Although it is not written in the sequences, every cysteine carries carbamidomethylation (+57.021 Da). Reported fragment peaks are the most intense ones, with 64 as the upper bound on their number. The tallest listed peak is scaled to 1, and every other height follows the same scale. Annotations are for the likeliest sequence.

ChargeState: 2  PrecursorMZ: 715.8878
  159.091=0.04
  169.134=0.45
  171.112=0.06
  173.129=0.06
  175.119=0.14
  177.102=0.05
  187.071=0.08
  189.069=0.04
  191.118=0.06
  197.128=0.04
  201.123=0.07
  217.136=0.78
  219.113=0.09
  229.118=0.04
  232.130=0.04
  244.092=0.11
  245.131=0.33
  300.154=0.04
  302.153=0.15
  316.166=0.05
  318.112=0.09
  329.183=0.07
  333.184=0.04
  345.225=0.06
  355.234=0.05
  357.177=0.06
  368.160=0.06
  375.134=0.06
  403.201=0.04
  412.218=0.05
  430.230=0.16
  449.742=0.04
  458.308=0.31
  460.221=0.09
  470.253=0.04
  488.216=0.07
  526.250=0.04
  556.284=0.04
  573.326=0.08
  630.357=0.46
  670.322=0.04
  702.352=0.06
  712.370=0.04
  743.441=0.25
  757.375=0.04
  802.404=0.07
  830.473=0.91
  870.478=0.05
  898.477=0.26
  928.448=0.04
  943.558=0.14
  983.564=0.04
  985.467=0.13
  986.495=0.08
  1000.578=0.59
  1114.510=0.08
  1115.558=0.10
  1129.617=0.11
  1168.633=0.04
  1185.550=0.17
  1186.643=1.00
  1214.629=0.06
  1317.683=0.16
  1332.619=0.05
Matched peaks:
ion	m/z
y1 +R	175.119
y3 +GI	345.225
y4 +L	458.308
y6 +GD	630.357
y7 +I	743.441
y8 +S	830.473
y9 +L	943.558
y10 +G	1000.578
y11 +E	1129.617
y12 +G	1186.643
y13 +M	1317.683
b2 +IM	245.131
b3 +G	302.153
b5 +EG	488.216
y12-18	1168.633
b7-18	670.322
a2	217.136
a5	460.221
GL internal	171.112
LS-28 internal	173.129
GE internal	187.071
MG internal	189.069
LS internal	201.123
DL internal	229.118
GEG internal	244.092
EGL internal	300.154
MGE internal	318.112
GEGL internal	357.177
MGEG internal	375.134
Candidate peptides:
1. IMGEGLSIGDLGIR 99%
Modified residues: none; Elemental formula: C61H107N17O20S; Theoretical neutral mass: 1429.7599 Da; Mass error: +0.8 ppm; Bonds covered: 11 of 13; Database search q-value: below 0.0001

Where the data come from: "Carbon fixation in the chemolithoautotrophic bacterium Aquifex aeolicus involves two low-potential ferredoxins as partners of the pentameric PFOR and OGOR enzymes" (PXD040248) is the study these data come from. Taxon: Aquifex aeolicus. Recorded for this sample: strain: VF5; material: cells; medium: SME mineral medium with thiosulfate under H2/CO2; time: late exponential phase; extract: total protein extract (5% SDS), S-Trap digestion. Cleaved with trypsin. The measurements used Q Exactive as the mass spectrometer and HCD for fragmentation.